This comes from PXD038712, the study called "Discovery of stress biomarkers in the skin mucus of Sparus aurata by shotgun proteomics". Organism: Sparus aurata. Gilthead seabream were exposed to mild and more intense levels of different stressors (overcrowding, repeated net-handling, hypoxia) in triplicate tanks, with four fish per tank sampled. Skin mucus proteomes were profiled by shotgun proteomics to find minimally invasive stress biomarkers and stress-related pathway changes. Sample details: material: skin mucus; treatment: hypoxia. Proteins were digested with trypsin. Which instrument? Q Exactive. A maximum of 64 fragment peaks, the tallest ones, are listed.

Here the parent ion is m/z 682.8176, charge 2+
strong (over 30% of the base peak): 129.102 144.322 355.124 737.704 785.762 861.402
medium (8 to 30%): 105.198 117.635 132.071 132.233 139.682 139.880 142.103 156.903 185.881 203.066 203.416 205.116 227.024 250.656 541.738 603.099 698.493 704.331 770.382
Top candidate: SDTSIGNIADESR
ID confidence: tentative
Observed mass: 1363.621 Da
Ions assigned:
203.07 → b2
770.38 → b8-H2O
861.40 → y8